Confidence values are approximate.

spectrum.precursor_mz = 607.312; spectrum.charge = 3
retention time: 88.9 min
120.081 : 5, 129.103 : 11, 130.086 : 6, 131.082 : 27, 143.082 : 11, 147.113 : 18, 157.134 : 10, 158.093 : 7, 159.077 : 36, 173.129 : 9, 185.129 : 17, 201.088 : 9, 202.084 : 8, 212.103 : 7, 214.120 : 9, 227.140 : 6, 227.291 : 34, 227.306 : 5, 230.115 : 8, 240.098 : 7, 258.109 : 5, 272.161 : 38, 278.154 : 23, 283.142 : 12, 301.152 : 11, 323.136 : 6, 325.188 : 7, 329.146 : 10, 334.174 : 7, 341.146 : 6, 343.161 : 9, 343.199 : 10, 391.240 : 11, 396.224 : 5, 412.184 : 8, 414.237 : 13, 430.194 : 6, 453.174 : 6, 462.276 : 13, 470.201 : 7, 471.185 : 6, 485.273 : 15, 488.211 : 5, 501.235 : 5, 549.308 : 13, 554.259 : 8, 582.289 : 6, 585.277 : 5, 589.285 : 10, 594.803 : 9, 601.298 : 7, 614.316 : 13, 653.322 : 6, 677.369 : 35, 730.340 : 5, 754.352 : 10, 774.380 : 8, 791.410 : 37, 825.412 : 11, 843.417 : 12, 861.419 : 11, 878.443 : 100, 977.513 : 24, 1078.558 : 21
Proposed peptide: SAIAAAEQTVSNAGSAIMK (0.99)
Modifications: none | Molecular formula: C75H130N22O28S | Calculated monoisotopic mass: 1818.9146 Da | Matched intensity: 79% | Bond coverage: 16 of 18 | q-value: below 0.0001 | Neutral mass: 1818.914 Da | Order taken from the database: S1-A2, A13-G14
Fragment ions:
120.081 : 5 "unknown", 129.103 : 11 "y1-18", 130.086 : 6 "y1-17", 131.082 : 27 "a2", 143.082 : 11 "int AA", 147.113 : 18 "y1", 157.134 : 10 "int AI-28", 158.093 : 7 "unknown", 159.077 : 36 "b2", 173.129 : 9 "unknown", 185.129 : 17 "int AI", 201.088 : 9 "int AE", 202.084 : 8 "int SN", 212.103 : 7 "int QT-18", 214.120 : 9 "int AAA", 227.140 : 6 "unknown", 227.291 : 34 "unknown", 227.306 : 5 "unknown", 230.115 : 8 "int QT", 240.098 : 7 "int EQ-18", 258.109 : 5 "int EQ", 272.161 : 38 "b3", 278.154 : 23 "y2", 283.142 : 12 "int VSN-18", 301.152 : 11 "int VSN", 323.136 : 6 "unknown", 325.188 : 7 "b4-18", 329.146 : 10 "int AEQ", 334.174 : 7 "unknown", 341.146 : 6 "unknown", 343.161 : 9 "int AAAE", 343.199 : 10 "b4", 391.240 : 11 "y3", 396.224 : 5 "b5-18", 412.184 : 8 "unknown", 414.237 : 13 "b5", 430.194 : 6 "int AEQT", 453.174 : 6 "unknown", 462.276 : 13 "y4", 470.201 : 7 "unknown", 471.185 : 6 "unknown", 485.273 : 15 "b6", 488.211 : 5 "unknown", 501.235 : 5 "unknown", 549.308 : 13 "y5", 554.259 : 8 "unknown", 582.289 : 6 "unknown", 585.277 : 5 "unknown", 589.285 : 10 "unknown", 594.803 : 9 "y12-18^2+", 601.298 : 7 "unknown", 614.316 : 13 "b7", 653.322 : 6 "unknown", 677.369 : 35 "y7", 730.340 : 5 "unknown", 754.352 : 10 "unknown", 774.380 : 8 "y8-17", 791.410 : 37 "y8", 825.412 : 11 "b9-18", 843.417 : 12 "b9", 861.419 : 11 "y9-17", 878.443 : 100 "y9", 977.513 : 24 "y10", 1078.558 : 21 "y11"

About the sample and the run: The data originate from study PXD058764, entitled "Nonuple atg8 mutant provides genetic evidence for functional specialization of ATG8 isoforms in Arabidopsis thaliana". The sample was obtained from Arabidopsis thaliana. Digestion was done with trypsin. Note that the data were acquired on Orbitrap Exploris 480 with HCD fragmentation.